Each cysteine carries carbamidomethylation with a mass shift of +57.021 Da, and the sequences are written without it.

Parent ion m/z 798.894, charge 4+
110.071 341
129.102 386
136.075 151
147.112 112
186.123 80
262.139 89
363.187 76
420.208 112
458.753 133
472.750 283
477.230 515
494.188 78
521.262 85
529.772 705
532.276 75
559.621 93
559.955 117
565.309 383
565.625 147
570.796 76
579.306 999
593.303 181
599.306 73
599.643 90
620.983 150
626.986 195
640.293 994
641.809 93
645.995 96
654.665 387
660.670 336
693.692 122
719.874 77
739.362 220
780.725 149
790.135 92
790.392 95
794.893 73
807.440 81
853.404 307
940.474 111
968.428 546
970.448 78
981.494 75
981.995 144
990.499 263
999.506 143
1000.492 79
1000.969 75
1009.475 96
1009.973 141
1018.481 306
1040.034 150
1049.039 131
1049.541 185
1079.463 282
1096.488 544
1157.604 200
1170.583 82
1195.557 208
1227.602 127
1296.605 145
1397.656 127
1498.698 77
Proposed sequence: IGLKHEEHNVPTTHTTTTVQDNVYGGTDK
ID confidence: 0.99
PTMs: none | Chemical formula: C136H214N40O49 | Calculated monoisotopic mass: 3191.5483 Da | Share of listed intensity explained: 75% | Backbone bonds with an ion: 18 of 28 | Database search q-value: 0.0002 | Taxon: Brassica napus | Order not fixed by the main ion series: I1-E7, P11-T15
Labelled peaks: b10++ at 579.306, y6+ at 640.293, b9++ at 529.772, y9+ at 968.428, y10+ at 1096.488, y5+ at 477.230, y1-H2O+ at 129.102, imm H at 110.071, y8+ at 853.404, y19++ at 1018.481, b8++ at 472.750, y10-NH3+ at 1079.463, b18-H2O++ at 990.499, y7+ at 739.362, y11+ at 1195.557, b10+ at 1157.604, b19++ iso1 at 1049.541, imm Y at 136.075, b19-H2O++ at 1040.034, b21+++ at 780.725, b15+++ at 565.625, y12+ at 1296.605, b18++ at 999.506, y19-NH3++ at 1009.973, b19++ at 1049.039, y13+ at 1397.656, b22++ at 1227.602, y1+ at 147.112, y4+ at 420.208, b17-NH3++ at 940.474, y19-H2O++ at 1009.475, b16+++ iso1 at 599.643, y2+ at 262.139, b9-NH3++ at 521.262, b21++ at 1170.583, b7+ at 807.440, b13-H2O++ at 719.874, y14+ at 1498.698, y3+ at 363.187, b10-NH3++ at 570.796, b16+++ at 599.306

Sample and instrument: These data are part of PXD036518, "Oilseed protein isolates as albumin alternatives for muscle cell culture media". Recorded for this sample: organism: Brassica napus; material: rapeseed protein isolate; extract: alkaline extraction, acid precipitation, soluble at pH 7.2, ultrafiltration 3 kDa. Proteolytic enzyme: trypsin. Fragmentation was carried out by HCD, with Orbitrap Exploris 480 as the instrument.